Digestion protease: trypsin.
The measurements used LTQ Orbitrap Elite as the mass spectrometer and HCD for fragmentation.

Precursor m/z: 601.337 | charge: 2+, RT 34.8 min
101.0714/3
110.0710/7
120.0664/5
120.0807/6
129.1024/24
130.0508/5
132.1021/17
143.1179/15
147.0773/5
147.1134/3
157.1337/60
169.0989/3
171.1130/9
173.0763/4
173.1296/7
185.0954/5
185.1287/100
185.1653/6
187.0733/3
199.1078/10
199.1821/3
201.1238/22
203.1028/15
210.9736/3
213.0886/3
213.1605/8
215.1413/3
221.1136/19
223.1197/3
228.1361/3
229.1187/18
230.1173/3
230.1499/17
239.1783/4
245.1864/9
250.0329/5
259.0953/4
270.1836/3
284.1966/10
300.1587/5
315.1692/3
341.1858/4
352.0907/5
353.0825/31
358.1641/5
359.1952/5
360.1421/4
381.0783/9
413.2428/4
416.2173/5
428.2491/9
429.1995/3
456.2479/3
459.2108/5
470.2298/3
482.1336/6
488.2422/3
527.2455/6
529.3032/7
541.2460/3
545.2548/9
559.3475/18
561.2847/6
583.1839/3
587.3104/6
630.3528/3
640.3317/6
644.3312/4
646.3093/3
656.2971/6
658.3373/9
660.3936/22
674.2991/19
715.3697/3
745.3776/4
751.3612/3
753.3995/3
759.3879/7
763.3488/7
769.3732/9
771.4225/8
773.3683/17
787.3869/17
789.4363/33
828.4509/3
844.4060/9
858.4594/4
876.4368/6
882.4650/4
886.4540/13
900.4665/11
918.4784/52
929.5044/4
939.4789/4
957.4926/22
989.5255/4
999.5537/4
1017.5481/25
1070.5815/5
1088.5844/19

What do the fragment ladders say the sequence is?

The neutral mass is 1200.659 Da for the 2+ precursor at m/z 601.337.

The y series is read from the C-terminus and starts from water plus a proton (19.018):
y1 132.1021: +113.0843 = L/I
y2 245.1864: +113.0843 = L/I
y? 559.3475: +314.1611 = a gap (could be K + W, in either order)
y? 660.3936: +101.0461 = T
y? 789.4363: +129.0427 = E
y? 918.4784: +129.0421 = E
y? 1017.5481: +99.0697 = V
y? 1088.5844: +71.0363 = A
Difference between MH+ and the last y ion: 113.08 = L/I

b ladder, read from the N-terminal end, beginning with a proton (1.007):
b2 185.1287: +184.1214 = a gap (could be A + L/I, in either order)
b3 284.1966: +99.0679 = V
b4 413.2428: +129.0462 = E
b? 771.4225: +358.1797 = an unresolved gap
b? 828.4509: +57.0284 = G
b? 957.4926: +129.0417 = E
b? 1070.5815: +113.0889 = L/I
Delta (MH+ - H2O - last b): 113.07 = L/I

Between the cleavages of b 771.4225 and y 559.3475, by the precursor mass: 128.10 = K

LAVEETKGELL is the matched peptide, and its calculated mass is 1200.660 Da. Telling L from I takes more than these masses.

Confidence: near certain, 99%
Matched peaks: [(132.1021, "y1"), (143.1179, "internal AV-CO"), (157.1337, "a2"), (171.1130, "internal AV"), (185.1287, "b2"), (187.0733, "internal GE"), (201.1238, "internal VE-CO"), (229.1187, "internal VE"), (230.1499, "internal TK"), (245.1864, "y2"), (259.0953, "internal EE"), (284.1966, "b3"), (315.1692, "internal KGE"), (358.1641, "internal VEE"), (359.1952, "internal ETK"), (360.1421, "internal EET"), (413.2428, "b4"), (416.2173, "internal ETKG"), (428.2491, "internal KGEL"), (429.1995, "internal AVEE"), (459.2108, "internal VEET"), (559.3475, "y5"), (660.3936, "y6"), (771.4225, "b7"), (789.4363, "y7"), (828.4509, "b8"), (900.4665, "y8-H2O"), (918.4784, "y8"), (939.4789, "b9-H2O"), (957.4926, "b9"), (1017.5481, "y9"), (1070.5815, "b10"), (1088.5844, "y10")]